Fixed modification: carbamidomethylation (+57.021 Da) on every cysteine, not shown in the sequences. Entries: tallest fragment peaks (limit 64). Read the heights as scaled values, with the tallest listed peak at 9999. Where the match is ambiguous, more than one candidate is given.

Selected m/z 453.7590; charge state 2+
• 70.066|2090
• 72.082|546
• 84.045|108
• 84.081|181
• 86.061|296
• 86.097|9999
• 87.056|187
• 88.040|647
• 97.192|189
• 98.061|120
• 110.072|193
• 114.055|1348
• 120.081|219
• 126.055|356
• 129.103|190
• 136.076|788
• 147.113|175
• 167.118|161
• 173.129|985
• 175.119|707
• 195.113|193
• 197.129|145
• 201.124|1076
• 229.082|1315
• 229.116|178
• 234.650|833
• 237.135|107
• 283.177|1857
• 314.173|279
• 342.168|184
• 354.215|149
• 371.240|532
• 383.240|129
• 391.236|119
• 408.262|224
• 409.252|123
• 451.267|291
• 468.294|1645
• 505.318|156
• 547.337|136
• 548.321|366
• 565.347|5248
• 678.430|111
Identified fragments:
- P immonium, 70.066
- V immonium, 72.082
- a1, 86.061
- L/I immonium, 86.097
- D immonium, 88.040
- b1, 114.055
- internal-PP-CO, 167.118
- y1, 175.119
- internal-PP, 195.113
- internal-PV, 197.129
- b2, 229.082
- y4(2+), 234.650
- y5(2+), 283.177
- a3, 314.173
- b3, 342.168
- y3-NH3, 354.215
- y3, 371.240
- internal-PPPV, 391.236
- y4-NH3, 451.267
- y4, 468.294
- y5-NH3, 548.321
- y5, 565.347
- y6, 678.430
Possible identities:
#1 [+42.0106]-ADLPPPVR	0.99
Modifications: acetylation on the N-terminus | Elemental formula: C41H67N11O12 | Cleavages seen: 6 of 7 | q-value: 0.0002 | Protein: ATP synthase F(0) complex subunit e, mitochondrial (HERILL_LOCUS11240, A0A7R8UXZ4) | Residues: 2-9 | Precursor neutral mass: 905.503 Da

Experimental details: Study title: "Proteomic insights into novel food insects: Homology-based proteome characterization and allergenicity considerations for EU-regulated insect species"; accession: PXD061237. Conditions of this sample: material: dried whole insect powder. Proteins were digested with trypsin. MS instrument: Q Exactive HF.